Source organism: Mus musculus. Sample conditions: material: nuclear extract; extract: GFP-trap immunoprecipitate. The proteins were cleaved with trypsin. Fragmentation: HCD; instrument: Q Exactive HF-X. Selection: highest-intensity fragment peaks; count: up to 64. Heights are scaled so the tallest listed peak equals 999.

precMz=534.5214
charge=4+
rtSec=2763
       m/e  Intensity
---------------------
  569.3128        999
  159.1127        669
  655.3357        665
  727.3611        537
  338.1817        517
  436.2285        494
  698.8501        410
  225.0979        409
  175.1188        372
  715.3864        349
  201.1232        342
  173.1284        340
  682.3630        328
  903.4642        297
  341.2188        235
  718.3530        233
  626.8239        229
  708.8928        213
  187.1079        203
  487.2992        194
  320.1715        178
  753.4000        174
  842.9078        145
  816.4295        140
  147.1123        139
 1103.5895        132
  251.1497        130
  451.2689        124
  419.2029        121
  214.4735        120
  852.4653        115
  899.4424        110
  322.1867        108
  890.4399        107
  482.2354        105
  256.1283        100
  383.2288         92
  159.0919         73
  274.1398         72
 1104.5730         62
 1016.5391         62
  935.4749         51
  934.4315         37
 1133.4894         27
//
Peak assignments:
- y(1)+ +R, 175.1188
- y(2)+ +F, 322.1867
- y(3)+ +N, 436.2285
- y(6)+ +AFV, 753.4000
- y(7)+ +V, 852.4653
- y(9)++ +ER, 569.3128
- y(10)++ +D, 626.8239
- y(11)++ +G, 655.3357
- y(12)++ +S, 698.8501
- y(16)++, 842.9078
- y(17)++ +L, 899.4424
- b(2)+ +IS, 201.1232
- b(3)+ +H, 338.1817
- b(4)+ +L, 451.2689
- b(7)+ +SGS, 682.3630
- b(15)++, 727.3611
- y(3)-NH3+, 419.2029
- y(17)-H2O++, 890.4399
- b(3)-H2O+, 320.1715
- b(15)-H2O++, 718.3530
- a(2)+, 173.1284
- internal-SH, 225.0979
- internal-HL, 251.1497
First choice: ISHLSGSGSGDERVAFVNFR, probability 0.99
Modifications: none
Formula: C92H143N29O30
Monoisotopic mass: 2134.0556 Da
Error: +0.4 ppm
Share of listed intensity explained: 68%
Species: Mus musculus
Observed mass: 2134.056 Da
Residues whose order the peaks leave open: I1-S2, S5-S7, E12-R13, F16-V17